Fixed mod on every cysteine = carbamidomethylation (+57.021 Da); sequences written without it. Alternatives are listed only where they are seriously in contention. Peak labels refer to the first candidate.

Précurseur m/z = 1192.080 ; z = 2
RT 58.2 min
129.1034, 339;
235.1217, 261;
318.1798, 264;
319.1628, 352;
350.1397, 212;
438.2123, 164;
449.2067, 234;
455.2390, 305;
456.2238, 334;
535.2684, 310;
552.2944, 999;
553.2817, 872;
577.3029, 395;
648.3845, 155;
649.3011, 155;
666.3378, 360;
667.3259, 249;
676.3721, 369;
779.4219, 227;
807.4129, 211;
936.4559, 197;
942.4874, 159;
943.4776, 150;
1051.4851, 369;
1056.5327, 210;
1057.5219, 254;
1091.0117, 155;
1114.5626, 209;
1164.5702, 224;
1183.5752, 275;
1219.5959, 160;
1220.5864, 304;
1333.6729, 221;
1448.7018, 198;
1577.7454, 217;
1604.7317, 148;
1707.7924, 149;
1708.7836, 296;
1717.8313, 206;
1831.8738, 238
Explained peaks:
mz,ion
318.1798,y3 +NGK
455.2390,y4 +H
552.2944,y5 +P
666.3378,y6 +N
779.4219,y7 +I
942.4874,y8 +Y
1056.5327,y9 +N
1219.5959,y10 +Y
1707.7924,y14
577.3029,b5
676.3721,b6 +V
807.4129,b7 +M
936.4559,b8 +E
1051.4851,b9 +D
1164.5702,b10 +L
1604.7317,b13 +YNY
1717.8313,b14 +I
1831.8738,b15 +N
129.1034,y1-H2O
438.2123,y4-NH3
535.2684,y5-NH3
1183.5752,precursor-NH3++
235.1217,internal PH
350.1397,internal FSD
449.2067,internal VFSD
1708.7836,y14 isotope
Putative peptide: KVFSDVMEDLYNYINPHNGK
Confidence: confident, 99%
Modifications: none
Calculated mass: 2382.1314 Da
Explained intensity: 66%
Bond coverage: 13 of 19
Source protein: Ribonucleoside-diphosphate reductase large subunit (RRM1, P23921)
Residues: 92-111
Organism: Homo sapiens
Neutral mass: 2382.145 Da
Residues whose order the peaks leave open: K1-D5, N18-K20

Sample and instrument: Species sampled: Homo sapiens. The sample was digested using trypsin. Note that fragmentation was by HCD.